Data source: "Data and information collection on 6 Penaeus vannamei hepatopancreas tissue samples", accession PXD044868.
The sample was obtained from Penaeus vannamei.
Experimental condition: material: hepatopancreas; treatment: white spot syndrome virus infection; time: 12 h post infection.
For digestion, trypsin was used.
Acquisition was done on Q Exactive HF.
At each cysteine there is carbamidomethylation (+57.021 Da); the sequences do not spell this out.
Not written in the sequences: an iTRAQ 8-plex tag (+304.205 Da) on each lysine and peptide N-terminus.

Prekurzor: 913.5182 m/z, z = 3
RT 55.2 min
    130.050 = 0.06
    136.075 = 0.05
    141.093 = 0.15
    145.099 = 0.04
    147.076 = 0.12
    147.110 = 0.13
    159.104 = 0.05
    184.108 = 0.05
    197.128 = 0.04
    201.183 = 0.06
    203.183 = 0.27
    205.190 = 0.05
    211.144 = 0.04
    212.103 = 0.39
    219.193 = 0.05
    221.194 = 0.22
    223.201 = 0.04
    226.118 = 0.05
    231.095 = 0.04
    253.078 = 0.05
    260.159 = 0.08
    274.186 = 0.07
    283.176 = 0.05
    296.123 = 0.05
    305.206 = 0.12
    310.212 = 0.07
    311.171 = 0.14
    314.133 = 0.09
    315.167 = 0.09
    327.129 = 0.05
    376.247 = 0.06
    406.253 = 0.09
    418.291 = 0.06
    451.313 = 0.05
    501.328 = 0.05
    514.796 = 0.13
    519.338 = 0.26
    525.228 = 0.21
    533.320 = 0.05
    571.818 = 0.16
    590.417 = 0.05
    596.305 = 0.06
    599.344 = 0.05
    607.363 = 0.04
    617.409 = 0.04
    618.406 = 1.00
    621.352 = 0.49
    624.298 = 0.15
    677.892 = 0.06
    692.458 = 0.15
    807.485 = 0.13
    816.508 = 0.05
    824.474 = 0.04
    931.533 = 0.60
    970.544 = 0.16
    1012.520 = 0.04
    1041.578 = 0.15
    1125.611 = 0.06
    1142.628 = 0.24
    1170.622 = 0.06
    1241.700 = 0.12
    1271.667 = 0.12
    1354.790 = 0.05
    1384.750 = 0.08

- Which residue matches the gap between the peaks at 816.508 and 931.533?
  Observed difference: 115.025. Matching residue: aspartate (D). Residue mass: 115.027.

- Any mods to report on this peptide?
  No modifications to list.

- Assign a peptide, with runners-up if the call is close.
    TIVPTDPNVILTEAYDKLQ, 0.99

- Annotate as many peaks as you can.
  {"y1": 147.08, "y2": 260.16, "y3": 692.46, "y4": 807.49, "y5": 970.54, "y6": 1041.58, "y7": 1170.62, "y8": 1271.67, "y9": 1384.75, "y15(2+)": 1012.52, "b1": 406.25, "b2": 519.34, "b3": 618.41, "b5": 816.51, "b6": 931.53, "b8": 1142.63, "b9": 1241.70, "b10": 1354.79, "y1-NH3": 130.05, "b2-H2O": 501.33, "b8-NH3": 1125.61, "a3": 590.42, "internal-PN-CO": 184.11, "internal-VP": 197.13, "internal-PN": 212.10, "internal-TE": 231.10, "internal-PTD-H2O": 296.12, "internal-IVP": 310.21, "internal-PNV": 311.17, "internal-PTD": 314.13, "internal-DPN": 327.13, "internal-PTDPN": 525.23, "internal-PTDPNV": 624.30, "internal-YDKL": 824.47, "Imm-Y": 136.08}